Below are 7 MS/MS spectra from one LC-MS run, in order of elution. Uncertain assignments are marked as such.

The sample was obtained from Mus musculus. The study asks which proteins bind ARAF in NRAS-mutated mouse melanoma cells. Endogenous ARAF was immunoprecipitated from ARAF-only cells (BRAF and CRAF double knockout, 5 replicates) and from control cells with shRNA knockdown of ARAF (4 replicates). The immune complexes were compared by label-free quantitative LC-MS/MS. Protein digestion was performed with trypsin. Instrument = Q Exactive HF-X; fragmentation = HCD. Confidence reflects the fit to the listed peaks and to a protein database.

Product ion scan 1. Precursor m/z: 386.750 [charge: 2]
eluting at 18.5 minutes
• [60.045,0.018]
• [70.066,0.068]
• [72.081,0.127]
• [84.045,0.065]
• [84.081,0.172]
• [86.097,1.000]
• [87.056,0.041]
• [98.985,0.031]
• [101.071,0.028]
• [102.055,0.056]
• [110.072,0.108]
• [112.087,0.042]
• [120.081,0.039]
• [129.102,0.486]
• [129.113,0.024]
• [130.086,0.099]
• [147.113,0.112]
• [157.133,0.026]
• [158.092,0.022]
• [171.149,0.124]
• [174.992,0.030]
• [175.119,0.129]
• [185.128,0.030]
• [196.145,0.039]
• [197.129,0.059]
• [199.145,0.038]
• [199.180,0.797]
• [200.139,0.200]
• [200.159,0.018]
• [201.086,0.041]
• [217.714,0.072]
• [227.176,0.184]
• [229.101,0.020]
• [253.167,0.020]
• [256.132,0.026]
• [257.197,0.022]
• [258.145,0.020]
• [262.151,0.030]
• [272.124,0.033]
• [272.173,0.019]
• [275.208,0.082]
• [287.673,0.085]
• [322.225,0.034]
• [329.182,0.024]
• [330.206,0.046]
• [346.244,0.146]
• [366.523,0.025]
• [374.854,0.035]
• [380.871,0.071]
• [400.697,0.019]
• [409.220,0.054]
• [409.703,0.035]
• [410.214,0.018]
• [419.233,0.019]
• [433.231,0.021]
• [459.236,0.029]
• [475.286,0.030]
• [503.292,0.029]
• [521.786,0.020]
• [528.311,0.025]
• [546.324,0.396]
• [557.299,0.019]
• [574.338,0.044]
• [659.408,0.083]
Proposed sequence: ILEAAKK
Confidence in the match: 75%
Identified fragments: 147.113 is y1; 275.208 is y2; 346.244 is y3; 546.324 is y5; 659.408 is y6; 330.206 is y6(2+); 227.176 is b2; 129.102 is y1-H2O; 130.086 is y1-NH3; 257.197 is y2-H2O; 528.311 is y5-H2O; 199.180 is a2; 200.139 is int. AK; 201.086 is int. EA; 272.124 is int. EAA; 84.045 is imm. E-H2O; 84.081 is imm. K-NH3; 86.097 is imm. L/I; 102.055 is imm. E

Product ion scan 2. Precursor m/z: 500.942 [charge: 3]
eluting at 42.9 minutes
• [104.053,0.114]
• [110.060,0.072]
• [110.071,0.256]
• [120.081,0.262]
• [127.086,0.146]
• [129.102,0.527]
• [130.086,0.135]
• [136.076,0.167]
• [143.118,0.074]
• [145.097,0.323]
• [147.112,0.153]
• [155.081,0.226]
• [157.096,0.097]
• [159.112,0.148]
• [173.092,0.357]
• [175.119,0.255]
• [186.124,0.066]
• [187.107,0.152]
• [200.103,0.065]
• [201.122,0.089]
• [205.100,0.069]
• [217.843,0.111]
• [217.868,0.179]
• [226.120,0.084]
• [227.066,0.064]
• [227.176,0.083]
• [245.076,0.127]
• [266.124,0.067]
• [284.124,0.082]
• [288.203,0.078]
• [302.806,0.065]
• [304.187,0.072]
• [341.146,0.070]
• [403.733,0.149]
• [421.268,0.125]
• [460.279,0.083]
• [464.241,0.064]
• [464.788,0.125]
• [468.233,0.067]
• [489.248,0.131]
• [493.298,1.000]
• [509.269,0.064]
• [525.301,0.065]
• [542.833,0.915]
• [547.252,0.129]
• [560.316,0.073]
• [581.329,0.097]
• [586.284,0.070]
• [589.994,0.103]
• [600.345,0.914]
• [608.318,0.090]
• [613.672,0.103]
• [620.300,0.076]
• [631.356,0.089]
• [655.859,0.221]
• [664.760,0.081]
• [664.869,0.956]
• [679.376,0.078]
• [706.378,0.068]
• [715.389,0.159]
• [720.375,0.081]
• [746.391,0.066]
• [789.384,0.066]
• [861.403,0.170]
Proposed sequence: ATEDVGSGVALVARR
Confidence in the match: 99%
Modified residues: none; Molecular formula: C62H109N21O22; Explained intensity: 57%; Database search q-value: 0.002; Protein's organism: Mus musculus; Residues whose order the peaks leave open: G8-R14
Identified fragments: 175.119 is y1; 421.268 is y8(2+); 464.788 is y9(2+); 493.298 is y10(2+); 542.833 is y11(2+); 600.345 is y12(2+); 664.869 is y13(2+); 715.389 is y14(2+); 173.092 is b2; 655.859 is y13-H2O(2+); 155.081 is b2-H2O; 284.124 is b3-H2O; 145.097 is a2; 129.102 is int. VG-CO; 157.096 is int. VG; 227.066 is int. ED-H2O; 245.076 is int. ED
Another precursor seems to contribute: MGRFQVSVTMDDAQKER (4+), giving 560.316 is y4; 620.300 is b5; 631.356 is y5; 861.403 is y7

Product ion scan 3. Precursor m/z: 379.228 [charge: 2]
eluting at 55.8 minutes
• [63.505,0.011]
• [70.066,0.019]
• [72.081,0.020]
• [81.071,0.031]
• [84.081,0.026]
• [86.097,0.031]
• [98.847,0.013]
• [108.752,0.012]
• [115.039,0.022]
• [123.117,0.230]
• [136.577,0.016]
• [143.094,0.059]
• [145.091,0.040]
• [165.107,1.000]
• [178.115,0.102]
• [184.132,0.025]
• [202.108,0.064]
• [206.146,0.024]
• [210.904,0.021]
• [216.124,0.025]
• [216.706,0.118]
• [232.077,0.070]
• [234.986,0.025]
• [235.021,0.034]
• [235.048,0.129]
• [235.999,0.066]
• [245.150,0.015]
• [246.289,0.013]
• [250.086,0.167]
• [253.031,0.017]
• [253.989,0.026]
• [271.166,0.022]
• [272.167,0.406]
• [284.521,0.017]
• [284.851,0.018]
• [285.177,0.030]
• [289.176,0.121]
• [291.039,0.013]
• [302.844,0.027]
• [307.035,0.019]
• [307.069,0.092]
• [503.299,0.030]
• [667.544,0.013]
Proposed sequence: unidentified

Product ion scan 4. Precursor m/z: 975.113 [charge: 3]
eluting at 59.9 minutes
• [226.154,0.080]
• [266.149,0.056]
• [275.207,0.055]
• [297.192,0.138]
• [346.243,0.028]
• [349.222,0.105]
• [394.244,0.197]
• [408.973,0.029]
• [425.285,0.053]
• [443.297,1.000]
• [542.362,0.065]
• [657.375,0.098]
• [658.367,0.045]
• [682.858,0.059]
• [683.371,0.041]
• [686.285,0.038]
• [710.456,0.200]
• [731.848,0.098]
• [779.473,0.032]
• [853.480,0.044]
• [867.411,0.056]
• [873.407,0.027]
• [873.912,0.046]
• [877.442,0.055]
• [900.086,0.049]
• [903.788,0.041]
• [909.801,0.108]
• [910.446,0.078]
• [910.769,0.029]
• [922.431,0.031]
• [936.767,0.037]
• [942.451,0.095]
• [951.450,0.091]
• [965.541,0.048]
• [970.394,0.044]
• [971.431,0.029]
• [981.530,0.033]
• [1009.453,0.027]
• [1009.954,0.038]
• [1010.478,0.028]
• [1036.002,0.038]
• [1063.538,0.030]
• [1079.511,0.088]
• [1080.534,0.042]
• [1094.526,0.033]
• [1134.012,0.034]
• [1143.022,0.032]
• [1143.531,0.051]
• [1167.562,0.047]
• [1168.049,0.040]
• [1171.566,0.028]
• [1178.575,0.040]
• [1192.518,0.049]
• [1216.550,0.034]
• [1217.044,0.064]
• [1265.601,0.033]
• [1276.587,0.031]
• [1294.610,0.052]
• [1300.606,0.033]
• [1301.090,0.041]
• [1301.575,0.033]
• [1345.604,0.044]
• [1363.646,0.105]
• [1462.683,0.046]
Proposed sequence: no confident match

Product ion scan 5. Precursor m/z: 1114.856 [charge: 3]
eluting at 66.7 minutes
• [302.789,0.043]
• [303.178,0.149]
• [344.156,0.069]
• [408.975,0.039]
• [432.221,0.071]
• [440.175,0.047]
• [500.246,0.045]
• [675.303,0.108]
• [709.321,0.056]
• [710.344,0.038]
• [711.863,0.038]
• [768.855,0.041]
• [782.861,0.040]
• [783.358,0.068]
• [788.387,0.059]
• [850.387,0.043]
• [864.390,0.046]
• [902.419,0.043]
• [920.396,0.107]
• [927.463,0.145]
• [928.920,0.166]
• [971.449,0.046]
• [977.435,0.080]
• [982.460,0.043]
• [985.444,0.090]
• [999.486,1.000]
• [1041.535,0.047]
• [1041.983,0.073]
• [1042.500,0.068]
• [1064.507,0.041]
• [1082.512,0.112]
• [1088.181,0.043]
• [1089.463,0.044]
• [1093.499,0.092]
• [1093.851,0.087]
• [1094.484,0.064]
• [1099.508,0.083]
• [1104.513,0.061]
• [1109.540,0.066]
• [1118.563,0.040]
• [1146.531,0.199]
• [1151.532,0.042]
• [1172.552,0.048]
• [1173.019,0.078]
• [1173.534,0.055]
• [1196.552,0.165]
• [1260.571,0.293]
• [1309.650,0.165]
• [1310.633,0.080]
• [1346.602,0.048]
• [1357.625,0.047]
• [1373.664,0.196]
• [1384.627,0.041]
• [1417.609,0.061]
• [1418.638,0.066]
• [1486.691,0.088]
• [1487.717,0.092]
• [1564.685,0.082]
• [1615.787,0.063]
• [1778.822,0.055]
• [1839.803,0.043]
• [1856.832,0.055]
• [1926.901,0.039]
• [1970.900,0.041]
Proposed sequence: unidentified

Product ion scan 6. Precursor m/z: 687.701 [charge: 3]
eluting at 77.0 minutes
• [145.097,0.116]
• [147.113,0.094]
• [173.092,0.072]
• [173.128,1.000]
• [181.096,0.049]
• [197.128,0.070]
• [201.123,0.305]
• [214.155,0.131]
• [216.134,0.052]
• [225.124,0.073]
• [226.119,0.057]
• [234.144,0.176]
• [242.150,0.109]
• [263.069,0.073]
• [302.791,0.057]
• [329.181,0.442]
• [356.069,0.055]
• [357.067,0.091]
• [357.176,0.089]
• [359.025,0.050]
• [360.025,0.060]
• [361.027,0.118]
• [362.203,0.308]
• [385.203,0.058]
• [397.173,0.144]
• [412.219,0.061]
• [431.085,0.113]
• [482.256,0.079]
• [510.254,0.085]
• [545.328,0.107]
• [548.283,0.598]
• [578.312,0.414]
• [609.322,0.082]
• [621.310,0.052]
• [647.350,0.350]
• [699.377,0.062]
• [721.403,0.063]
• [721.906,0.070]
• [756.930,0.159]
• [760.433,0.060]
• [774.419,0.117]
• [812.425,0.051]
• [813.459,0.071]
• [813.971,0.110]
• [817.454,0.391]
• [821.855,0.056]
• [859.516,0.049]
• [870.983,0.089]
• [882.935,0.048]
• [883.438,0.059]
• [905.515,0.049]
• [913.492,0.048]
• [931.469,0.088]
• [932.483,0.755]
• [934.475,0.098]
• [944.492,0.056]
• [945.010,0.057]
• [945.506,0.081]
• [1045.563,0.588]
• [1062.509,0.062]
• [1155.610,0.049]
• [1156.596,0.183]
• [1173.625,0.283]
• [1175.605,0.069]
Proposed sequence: no reliable match

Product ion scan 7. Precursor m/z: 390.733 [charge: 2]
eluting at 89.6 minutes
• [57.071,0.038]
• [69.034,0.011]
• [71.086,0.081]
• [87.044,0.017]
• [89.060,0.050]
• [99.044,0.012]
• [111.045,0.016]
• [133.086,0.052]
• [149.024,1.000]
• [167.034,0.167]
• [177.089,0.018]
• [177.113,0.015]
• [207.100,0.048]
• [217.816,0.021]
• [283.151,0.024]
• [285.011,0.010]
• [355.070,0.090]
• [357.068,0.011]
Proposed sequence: unknown